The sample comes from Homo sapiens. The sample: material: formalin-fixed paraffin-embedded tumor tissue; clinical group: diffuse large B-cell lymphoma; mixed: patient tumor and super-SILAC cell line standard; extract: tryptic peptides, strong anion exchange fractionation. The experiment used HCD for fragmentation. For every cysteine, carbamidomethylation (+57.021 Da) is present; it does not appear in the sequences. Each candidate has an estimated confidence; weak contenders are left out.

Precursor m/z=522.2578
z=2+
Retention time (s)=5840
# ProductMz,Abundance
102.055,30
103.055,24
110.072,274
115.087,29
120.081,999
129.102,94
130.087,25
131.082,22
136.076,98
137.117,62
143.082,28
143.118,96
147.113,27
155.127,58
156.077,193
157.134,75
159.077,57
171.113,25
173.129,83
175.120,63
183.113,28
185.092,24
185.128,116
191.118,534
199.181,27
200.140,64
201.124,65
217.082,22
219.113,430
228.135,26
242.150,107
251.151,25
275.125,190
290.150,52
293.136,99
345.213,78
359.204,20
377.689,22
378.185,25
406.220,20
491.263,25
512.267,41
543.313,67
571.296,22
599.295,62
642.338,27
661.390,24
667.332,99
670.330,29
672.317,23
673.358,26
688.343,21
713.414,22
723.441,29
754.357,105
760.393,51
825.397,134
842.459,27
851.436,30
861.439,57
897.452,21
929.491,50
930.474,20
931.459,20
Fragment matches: F immonium at 120.08, a2 at 191.12, b2 at 219.11, H immonium at 110.07, y1 at 156.08, y2-H2O at 275.13, y8 at 825.40, y7 at 754.36, y2 at 293.14, y6 at 667.33, int. AS at 159.08, b3 at 290.15, int. AA-CO at 115.09, int. AA at 143.08, int. LH at 251.15, int. AS-CO at 131.08, y7++ at 377.69, y3 at 406.22
Top hit: FAASGGFLHH
ID confidence: high, 99%
Competing matches: none
Modified residues: none
Error: +2.5 ppm
Bonds covered: 6 of 9
Order not shown by the fragments: F1-A2, G5-F7